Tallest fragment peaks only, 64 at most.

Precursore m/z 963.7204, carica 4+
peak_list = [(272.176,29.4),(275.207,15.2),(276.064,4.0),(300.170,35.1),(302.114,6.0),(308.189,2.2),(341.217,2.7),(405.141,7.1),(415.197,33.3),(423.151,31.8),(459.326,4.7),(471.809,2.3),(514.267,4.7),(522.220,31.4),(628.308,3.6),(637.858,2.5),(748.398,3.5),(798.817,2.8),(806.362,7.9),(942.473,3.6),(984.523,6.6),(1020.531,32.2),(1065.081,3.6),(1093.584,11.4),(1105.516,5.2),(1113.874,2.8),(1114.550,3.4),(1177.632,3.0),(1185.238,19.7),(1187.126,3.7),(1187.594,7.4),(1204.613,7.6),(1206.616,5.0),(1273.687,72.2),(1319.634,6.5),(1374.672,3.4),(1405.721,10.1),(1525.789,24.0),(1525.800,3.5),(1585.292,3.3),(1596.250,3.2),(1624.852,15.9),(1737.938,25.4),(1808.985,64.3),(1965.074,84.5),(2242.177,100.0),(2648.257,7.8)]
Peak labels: a2 272.176, y2 275.207, internal-DC[Carbamidomethyl] 276.064, b2 300.170, internal-WD 302.114, internal-GVAL 341.217, b3 415.197, y4 459.326, y8++ 471.809, b4 514.267, b5 628.308, b8 942.473, b9 1105.516, y22++ 1187.126, b10 1204.613, b11 1319.634, y13 1525.789, y14 1624.852, y15 1737.938, y16 1808.985, y18 1965.074, y21 2242.177, y24 2648.257
Peptide: IWDVNGKEYVDC[Carbamidomethyl]MGGYGVALVGHC[Carbamidomethyl]NDRVVEAIKK [secure]
PTMs: carbamidomethylation on C12 and carbamidomethylation on C24 | Molecular formula: C168H263N47O51S3 | Organism: Nitrososphaera viennensis | Stretches of unproven order: I1-W2, G6-E8, G14-Y16, G17-V18, G22-D26, R27-E30, A31-I32

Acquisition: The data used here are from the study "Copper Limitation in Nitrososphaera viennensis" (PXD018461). Sample species: Nitrososphaera viennensis EN76. Sample conditions: strain: EN76; material: cells; treatment: copper limitation (TETA chelator); time: 13 days; extract: TRIzol protein extract. The digestion used trypsin. Acquisition instrument: Q Exactive Plus. Multiply charged fragments may be listed at their singly charged m/z, since the data were charge-deconvoluted.